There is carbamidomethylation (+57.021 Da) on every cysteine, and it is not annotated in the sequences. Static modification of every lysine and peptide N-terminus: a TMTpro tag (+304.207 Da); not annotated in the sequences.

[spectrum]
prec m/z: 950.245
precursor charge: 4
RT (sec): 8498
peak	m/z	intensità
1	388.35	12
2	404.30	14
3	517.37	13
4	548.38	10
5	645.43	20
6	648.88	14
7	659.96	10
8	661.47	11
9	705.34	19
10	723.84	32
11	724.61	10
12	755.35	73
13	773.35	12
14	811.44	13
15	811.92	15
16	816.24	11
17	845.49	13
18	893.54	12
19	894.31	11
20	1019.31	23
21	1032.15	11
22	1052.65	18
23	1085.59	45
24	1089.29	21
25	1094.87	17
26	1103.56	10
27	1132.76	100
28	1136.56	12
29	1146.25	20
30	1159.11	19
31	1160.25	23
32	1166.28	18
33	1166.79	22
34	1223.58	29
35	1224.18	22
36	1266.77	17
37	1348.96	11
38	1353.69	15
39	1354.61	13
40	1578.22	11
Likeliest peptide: LANQYLECLVLDKFESYDDEVQLTQR
Estimated confidence: probable, 90%
PTMs: only the fixed ones; Formula: C156[13C]14H267N37[15N]4O54S; Calculated monoisotopic mass: 3796.9479 Da; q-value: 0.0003; Taxon: Mus musculus; Observed mass: 3796.951 Da
Explained peaks: {"404.30": "y3+", "517.37": "y4+", "645.43": "y5+", "755.35": "b10++", "1085.59": "b13++", "1089.29": "y15++", "1103.56": "y9+", "1136.56": "b7+", "1159.11": "b14++", "1223.58": "b15++", "1266.77": "y10+ or b16++", "1353.69": "y11+", "1354.61": "y11+ isotope"}

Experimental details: Material from Mus musculus was analysed. Digestion protease: trypsin. Fragmentation was carried out by CID, with Orbitrap Eclipse as the instrument. MS2 resolution: low (0.5 m/z tolerance).